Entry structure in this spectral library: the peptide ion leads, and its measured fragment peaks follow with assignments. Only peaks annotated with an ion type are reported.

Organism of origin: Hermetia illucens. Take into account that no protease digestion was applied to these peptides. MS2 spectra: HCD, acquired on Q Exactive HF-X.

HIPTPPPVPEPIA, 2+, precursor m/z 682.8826
110.072	246	imm. H
203.139	102	y2
223.155	186	a2
251.150	317	b2
294.181	69	internal PPV
300.192	999	y3
322.181	95	b6(2+)
324.156	156	internal PEP
391.233	426	internal PPPV
409.243	57	internal IPTP
437.241	95	internal PEPI
449.251	93	b4
526.288	160	y5
589.335	167	internal PTPPPV
617.330	240	internal PPPVPE
811.482	58	a8
839.476	263	b8
916.517	76	y9
1065.570	178	b10
Match probability: 99%

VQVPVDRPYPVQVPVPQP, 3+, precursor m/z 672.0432
169.133	192	internal VP-CO
197.128	148	internal VP
200.139	85	a2
211.108	150	b2-NH3
226.118	999	y2-H2O
227.101	43	y2-NH3
228.134	959	b2
324.155	105	y3-NH3
327.202	200	b3
341.182	323	y3
422.238	48	y4-H2O
424.256	53	b4
576.313	91	b10(2+)
636.371	60	y6
689.879	57	b12(2+)
1123.629	145	a10
1151.621	272	b10
1222.695	47	a11
1250.683	110	b11
1378.742	71	b12
1449.817	83	a13
1477.810	97	b13
Match probability: 99%

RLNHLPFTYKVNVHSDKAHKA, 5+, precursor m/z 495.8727
200.139	142	y2-H2O
217.134	340	internal PF-CO
218.152	149	y2
245.128	152	internal PF
261.151	344	b4(2+)
317.692	74	b5(2+)
346.176	83	internal PFT
355.207	66	y3
384.235	272	b3
426.247	59	y4
481.276	61	b8-H2O(2+)
493.301	262	a4
504.268	125	b4-NH3
521.294	999	b4
582.308	63	y15(3+)
614.661	137	y16(3+)
634.377	190	b5
756.404	112	y7
799.429	110	y14(2+)
799.933	118	y14(2+) iso1
872.958	69	y15(2+)
893.459	64	y8
Match probability: 99%

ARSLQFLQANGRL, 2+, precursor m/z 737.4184
120.081	999	imm. F
211.119	664	b2-NH3
228.146	320	b2
298.150	570	b3-NH3
508.292	425	b9(2+)
658.366	511	y6
671.870	888	b12(2+)
703.394	414	b6
728.413	418	prec-H2O(2+)
728.906	755	prec-NH3(2+)
771.450	408	y7
816.477	418	b7
918.519	556	y8
944.530	434	b8
1046.584	430	y9
1246.705	582	y11
Match probability: 99%

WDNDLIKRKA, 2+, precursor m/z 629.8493
159.092	999	imm. W
201.124	136	y2-NH3
218.151	143	y2
302.112	194	b2
374.251	259	y3
479.296	492	y8(2+)
502.344	320	y4
514.157	176	b4-NH3
531.182	137	b4
536.810	295	y9(2+)
585.323	178	b9(2+)
615.431	312	y5
621.336	626	prec-NH3(2+)
728.512	259	y6
843.542	189	y7
957.591	241	y8
1072.613	322	y9
Match probability: 99%